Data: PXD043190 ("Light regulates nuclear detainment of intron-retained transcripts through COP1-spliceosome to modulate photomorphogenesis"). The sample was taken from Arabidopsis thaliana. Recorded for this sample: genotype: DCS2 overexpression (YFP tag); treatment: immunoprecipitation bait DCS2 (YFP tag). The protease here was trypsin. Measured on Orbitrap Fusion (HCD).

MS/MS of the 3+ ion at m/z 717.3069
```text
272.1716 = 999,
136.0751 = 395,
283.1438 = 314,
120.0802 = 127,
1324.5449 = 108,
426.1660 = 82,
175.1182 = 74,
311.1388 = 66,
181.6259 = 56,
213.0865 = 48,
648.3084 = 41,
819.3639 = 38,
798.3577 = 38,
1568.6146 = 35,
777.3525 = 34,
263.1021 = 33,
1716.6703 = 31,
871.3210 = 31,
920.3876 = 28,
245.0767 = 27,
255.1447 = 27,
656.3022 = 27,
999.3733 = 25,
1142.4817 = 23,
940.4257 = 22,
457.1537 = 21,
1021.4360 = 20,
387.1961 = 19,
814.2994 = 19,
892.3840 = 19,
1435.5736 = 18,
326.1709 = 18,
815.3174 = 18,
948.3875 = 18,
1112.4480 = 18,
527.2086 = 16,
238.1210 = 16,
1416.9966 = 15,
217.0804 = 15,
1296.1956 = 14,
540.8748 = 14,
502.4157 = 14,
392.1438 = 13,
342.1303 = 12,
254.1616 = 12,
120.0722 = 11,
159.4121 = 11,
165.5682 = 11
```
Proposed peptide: YFDEPDIQGHEYGPDDPR 99%
Modifications: none
Molecular formula: C95H128N24O34
Monoisotopic mass: 2148.9025 Da
Precursor mass error: -1.7 ppm
Bond coverage: 10 of 17
Measured neutral mass: 2148.899 Da
Cleavage: one end was not made by the enzyme
Residues the ladder does not order: Y1-F2, P5-Q8, G9-H10, G13-D15
Labelled peaks: imm(F) = 120.08, imm(Y) = 136.08, y1 = 175.12, PD internal = 213.09, DE-CO internal = 217.08, DE internal = 245.08, y2-H2O = 254.16, y2-NH3 = 255.14, FD internal = 263.10, y2 = 272.17, a2 = 283.14, b2 = 311.14, PDI internal = 326.17, DEP internal = 342.13, y3 = 387.20, FDE internal = 392.14, b3 = 426.17, DEPD internal = 457.15, PDIQGH internal = 648.31, y6 = 656.30, y14^2+ = 798.36, y7 = 819.36, y16^2+ = 920.39, y8 = 948.39, y10 = 1142.48